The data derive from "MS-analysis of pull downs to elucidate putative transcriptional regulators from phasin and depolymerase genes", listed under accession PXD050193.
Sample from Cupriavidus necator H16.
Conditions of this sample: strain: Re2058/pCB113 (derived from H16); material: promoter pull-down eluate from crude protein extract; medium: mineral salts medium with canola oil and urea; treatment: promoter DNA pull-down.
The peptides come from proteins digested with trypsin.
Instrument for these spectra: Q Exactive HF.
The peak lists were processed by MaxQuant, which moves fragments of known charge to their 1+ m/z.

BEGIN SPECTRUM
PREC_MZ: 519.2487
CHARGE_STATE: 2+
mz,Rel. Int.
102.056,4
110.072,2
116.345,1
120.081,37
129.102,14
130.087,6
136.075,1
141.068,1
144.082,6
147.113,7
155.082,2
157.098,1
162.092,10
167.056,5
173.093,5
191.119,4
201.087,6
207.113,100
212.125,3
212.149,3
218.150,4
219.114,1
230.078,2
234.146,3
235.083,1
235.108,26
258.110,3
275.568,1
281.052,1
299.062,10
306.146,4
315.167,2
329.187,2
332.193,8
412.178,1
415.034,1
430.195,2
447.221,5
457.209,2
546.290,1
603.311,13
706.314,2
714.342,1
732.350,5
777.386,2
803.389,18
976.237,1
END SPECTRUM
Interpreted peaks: 102.056: immonium E, 120.081: immonium F, 129.102: y1-18, 130.087: y1-17, 147.113: y1, 157.098: int. GV, 173.093: int. AE-28, 191.119: int. FA-28, 201.087: int. AE, 207.113: a2, 218.150: y2, 219.114: int. FA, 230.078: int. DN, 235.108: b2, 258.110: int. AEG, 306.146: b3, 315.167: y3-17, 332.193: y3, 430.195: y4-17, 447.221: y4, 546.290: y5, 603.311: y6, 714.342: y7-18, 732.350: y7, 803.389: y8
Interpretation: SFAEGVDNAK
Certainty: 99%
Mods: none | Elemental formula: C44H68N12O17 | Mass error: +0.3 ppm | Explained intensity: 82% | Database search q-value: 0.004 | Precursor neutral mass: 1036.483 Da | Specificity: one end was not made by the enzyme | Order not fixed by the main ion series: S1-F2